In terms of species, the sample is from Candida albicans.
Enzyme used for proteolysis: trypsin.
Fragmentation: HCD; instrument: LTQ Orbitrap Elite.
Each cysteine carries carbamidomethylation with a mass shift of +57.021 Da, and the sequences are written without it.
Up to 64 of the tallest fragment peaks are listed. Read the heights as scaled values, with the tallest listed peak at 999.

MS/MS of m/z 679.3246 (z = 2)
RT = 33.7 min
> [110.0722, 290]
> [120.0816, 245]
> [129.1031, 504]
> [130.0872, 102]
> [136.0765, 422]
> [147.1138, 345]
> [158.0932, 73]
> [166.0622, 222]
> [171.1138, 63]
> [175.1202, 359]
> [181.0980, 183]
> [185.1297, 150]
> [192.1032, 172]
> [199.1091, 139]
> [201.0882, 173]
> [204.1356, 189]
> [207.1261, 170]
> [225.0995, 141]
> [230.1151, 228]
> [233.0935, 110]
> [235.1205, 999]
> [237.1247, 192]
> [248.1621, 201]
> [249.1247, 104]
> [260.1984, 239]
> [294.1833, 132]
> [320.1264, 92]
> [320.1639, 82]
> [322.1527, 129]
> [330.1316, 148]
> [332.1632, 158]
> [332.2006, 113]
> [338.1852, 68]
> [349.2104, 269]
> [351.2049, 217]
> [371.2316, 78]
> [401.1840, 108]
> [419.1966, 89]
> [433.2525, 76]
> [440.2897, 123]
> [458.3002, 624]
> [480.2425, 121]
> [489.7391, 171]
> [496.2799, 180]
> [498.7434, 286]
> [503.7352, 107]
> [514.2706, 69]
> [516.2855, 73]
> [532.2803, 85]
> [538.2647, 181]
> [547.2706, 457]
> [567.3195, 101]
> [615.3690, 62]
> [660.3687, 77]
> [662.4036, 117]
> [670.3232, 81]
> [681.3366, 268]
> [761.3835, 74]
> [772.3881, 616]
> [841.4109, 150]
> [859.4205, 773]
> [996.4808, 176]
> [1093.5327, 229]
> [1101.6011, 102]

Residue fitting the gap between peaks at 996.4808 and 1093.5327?
Gap of 97.0519 observed, consistent with residue mass 97.0528 for proline (P).

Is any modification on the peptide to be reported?
No.

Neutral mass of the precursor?
Neutral mass: 1356.635 Da; formula: (m/z − 1.00728) × 2.

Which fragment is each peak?
y(1) = 175.12, y(6) = 772.39, y(7) = 859.42, y(8) = 996.48, y(8)++ = 498.74, y(9) = 1093.53, y(9)++ = 547.27, y(1)-NH3 = 158.09, y(7)-H2O = 841.41, y(8)-H2O++ = 489.74, y(9)-H2O++ = 538.26, a(2) = 237.12, precursor-H2O++ = 670.32, int(PHS) = 322.15, immonium H = 110.07, immonium Y = 136.08

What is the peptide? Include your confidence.
YTPHSPEEIER (high)

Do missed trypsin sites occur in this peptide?
No site was missed.

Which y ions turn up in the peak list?
y1, y6, y7, y8 and y9.